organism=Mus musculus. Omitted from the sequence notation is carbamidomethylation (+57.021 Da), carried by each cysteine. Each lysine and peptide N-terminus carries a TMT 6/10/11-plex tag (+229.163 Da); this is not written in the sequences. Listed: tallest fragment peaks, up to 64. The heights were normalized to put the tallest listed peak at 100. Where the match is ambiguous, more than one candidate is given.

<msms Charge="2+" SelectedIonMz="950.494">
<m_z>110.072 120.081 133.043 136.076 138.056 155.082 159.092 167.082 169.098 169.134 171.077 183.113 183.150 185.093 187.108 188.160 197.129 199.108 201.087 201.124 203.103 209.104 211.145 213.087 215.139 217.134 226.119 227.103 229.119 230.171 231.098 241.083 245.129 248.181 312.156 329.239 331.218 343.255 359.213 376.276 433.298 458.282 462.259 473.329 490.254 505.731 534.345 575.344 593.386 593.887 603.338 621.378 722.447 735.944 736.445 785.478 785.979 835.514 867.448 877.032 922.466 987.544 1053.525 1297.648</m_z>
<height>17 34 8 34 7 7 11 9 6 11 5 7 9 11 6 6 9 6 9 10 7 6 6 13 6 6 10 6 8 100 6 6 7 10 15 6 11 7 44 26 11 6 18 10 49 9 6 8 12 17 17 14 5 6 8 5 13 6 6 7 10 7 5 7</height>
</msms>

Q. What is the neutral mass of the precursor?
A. (m/z − 1.00728) × 2 = 1898.973 Da.

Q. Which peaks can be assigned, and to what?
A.
376.276  y1 +K
433.298  y2 +G
534.345  y3 +T
621.378  y4 +S
867.448  y6 +MN(deam)
1053.525  y7 +W
1297.648  y9 +PF
359.213  b1 +E
490.254  b2 +M
603.338  b3 +L
331.218  a1
462.259  a2
575.344  a3
120.081  imm. F
159.092  imm. W
230.171  intact tag

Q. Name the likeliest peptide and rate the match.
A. EMLPFWMN(deam)STGK [almost certain, 99%]

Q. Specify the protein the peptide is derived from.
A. Glycerophosphocholine cholinephosphodiesterase ENPP6 (Enpp6, Q8BGN3), residues 334 to 345.

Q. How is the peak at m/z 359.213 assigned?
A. That peak, m/z 359.213, is b1: the first residue (E), charge 1+.

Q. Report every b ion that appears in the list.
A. b1, b2 and b3.

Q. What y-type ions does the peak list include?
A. y1, y2, y3, y4, y6, y7 and y9.